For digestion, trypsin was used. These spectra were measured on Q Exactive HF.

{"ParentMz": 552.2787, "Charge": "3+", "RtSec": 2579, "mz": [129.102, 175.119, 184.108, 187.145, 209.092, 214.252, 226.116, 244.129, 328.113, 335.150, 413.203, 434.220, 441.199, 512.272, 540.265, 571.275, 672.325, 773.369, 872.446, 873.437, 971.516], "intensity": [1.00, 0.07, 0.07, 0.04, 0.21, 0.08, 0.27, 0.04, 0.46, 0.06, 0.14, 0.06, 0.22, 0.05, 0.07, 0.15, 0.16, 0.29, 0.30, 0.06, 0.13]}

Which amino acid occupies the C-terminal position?
Arginine, R.

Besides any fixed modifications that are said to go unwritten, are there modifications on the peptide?
Reportable modification: yes; carbamidomethylation on C13.

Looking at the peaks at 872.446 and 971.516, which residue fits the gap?
The gap amounts to 99.070; the matching residue is valine (V) at residue mass 99.068.

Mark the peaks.
175.119	y1 +R
335.150	y2 +C[Carbamidomethyl]
434.220	y3 +V
571.275	y4 +H
672.325	y5 +T
773.369	y6 +T
872.446	y7 +V
971.516	y8 +V
244.129	b2 +DK
226.116	b2-H2O
328.113	int(PDD)
441.199	int(PDDL)
540.265	int(PDDLV)

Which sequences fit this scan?
  DKPDDLVVTTHVC[Carbamidomethyl]R (confidence 98%)

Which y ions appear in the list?
y1, y2, y3, y4, y5, y6, y7 and y8.

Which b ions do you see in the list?
b2.

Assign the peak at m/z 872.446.
It is y7 at m/z 872.446: the last 7 residues (VTTHVCR), charge 1+.